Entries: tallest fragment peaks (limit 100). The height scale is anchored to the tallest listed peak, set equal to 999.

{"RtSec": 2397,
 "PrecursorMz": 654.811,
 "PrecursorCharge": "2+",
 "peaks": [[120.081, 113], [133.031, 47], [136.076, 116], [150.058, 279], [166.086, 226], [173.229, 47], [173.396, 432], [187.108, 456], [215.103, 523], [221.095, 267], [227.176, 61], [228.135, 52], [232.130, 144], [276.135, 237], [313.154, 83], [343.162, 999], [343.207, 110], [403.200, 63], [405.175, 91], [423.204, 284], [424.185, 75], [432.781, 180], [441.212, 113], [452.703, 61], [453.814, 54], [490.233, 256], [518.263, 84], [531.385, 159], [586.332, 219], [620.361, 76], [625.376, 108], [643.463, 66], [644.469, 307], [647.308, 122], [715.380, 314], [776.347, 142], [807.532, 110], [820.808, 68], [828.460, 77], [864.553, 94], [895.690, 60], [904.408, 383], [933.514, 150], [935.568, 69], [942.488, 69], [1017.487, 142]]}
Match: FQELEEQLAAM - 0.99
Share of listed intensity explained: 23%; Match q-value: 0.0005; Protein's organism: Ferrimicrobium acidiphilum; Neutral mass: 1307.607 Da; Cleavage: one end was not made by the enzyme; Residues the ladder does not order: F1-Q2
Fragment annotation: 904.408: b7, 150.058: y1, 221.095: y2, 276.135: b2, 776.347: b6, 1017.487: b8, 647.308: b5, 120.081: imm. F, 405.175: b3, 518.263: b4

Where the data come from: Organism of origin: Ferrimicrobium acidiphilum DSM 19497. Experimental condition: run type: fraction series; strain: DSM 19497; material: cells; fraction: basic reverse phase fraction 07. The proteins had been digested by trypsin. Recorded with HCD fragmentation (instrument: Orbitrap Fusion).